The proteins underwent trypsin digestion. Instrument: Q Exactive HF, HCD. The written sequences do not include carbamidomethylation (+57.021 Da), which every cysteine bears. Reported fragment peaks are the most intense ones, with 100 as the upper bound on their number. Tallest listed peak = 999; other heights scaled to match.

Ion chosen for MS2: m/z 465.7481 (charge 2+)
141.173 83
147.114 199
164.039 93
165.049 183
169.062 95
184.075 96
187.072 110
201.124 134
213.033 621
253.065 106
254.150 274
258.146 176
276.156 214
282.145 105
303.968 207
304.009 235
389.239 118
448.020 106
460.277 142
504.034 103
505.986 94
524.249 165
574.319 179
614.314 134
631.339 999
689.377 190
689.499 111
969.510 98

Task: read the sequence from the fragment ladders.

With a charge of 2+, the precursor at m/z 465.7481 amounts to 929.482 Da as a neutral molecule.

Reading from the C-terminal end, the y series starts at water plus a proton (19.018):
y1 147.114: +128.096 = K
y2 276.156: +129.042 = E
y3 389.239: +113.083 = L/I
y4 460.277: +71.038 = A
y5 574.319: +114.042 = N
y6 631.339: +57.020 = G
Whole peptide (MH+) minus the last y ion: 299.15 = a mass that would fit L/I + W

That gives <299.15>GNALEK; these steps do not settle the rest. Mass does not tell L from I, so L stands for either.

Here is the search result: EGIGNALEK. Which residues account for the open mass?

EGI weighs 299.148, for the gap of 299.15.
The peptide's calculated mass is 929.482 Da.

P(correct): 99%
What each peak is: 147.114: y(1), 276.156: y(2), 389.239: y(3), 460.277: y(4), 574.319: y(5), 631.339: y(6), 187.072: b(2), 258.146: y(2)-H2O, 614.314: y(6)-NH3, 169.062: b(2)-H2O, 282.145: b(3)-H2O, 524.249: b(6)-H2O